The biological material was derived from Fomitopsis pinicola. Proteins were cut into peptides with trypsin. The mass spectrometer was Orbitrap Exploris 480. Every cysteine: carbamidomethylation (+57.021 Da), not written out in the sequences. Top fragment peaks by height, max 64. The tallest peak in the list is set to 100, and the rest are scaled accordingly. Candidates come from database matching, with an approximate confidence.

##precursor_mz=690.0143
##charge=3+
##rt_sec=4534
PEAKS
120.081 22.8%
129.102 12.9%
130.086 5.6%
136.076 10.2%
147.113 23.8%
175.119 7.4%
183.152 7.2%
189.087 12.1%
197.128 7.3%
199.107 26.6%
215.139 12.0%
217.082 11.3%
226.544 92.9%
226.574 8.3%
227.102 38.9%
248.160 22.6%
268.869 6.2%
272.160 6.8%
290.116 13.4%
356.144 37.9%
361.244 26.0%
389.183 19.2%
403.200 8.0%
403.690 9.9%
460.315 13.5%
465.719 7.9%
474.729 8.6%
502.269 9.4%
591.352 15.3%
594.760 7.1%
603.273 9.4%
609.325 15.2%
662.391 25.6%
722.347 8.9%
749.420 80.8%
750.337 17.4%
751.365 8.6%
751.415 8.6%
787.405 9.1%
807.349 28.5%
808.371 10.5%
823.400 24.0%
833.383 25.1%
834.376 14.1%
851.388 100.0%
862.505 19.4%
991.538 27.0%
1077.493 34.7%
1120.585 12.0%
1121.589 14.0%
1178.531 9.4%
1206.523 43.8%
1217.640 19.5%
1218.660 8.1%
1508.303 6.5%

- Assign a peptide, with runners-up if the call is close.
  1. SETREFTPEEISAMVLTK [high, 99%]

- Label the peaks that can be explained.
  b7 at 851.388, y7 at 749.420, b10 at 1206.523, internal-PE at 227.102, internal-PEE at 356.144, b9 at 1077.493, y9 at 991.538, internal-TP at 199.107, y3 at 361.244, y6 at 662.391, b7-H2O at 833.383, y1 at 147.113, imm. F at 120.081, y2 at 248.160, y11 at 1217.640, y8 at 862.505, internal-SAMV at 389.183, b6 at 750.337, y5 at 591.352, y11 2+ at 609.325, y10 isotope at 1121.589, y4 at 460.315, internal-SAM at 290.116, y1-H2O at 129.102, a2 at 189.087, internal-LT at 215.139, y10 at 1120.585, b2 at 217.082, b5 at 603.273, a10 at 1178.531, a6 at 722.347, b8 2+ at 474.729, internal-ISAM at 403.200, b8-H2O 2+ at 465.719, internal-LT-H2O at 197.128, b10-H2O 2+ at 594.760, internal-ISA at 272.160, y1-NH3 at 130.086

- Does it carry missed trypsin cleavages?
  No cut occurred after R4, so the count is 1.

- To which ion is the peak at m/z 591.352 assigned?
  The peak at m/z 591.352 belongs to y5, i.e. the last 5 residues (MVLTK), charge 1+.

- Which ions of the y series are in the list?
  y1, y2, y3, y4, y5, y6, y7, y8, y9, y10 and y11.

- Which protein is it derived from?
  Heat shock protein 70 (FOMPIDRAFT_1033347, S8DLZ3, Fomitopsis schrenkii), residues 75 to 92 (not unique: other genes encoding it, 1).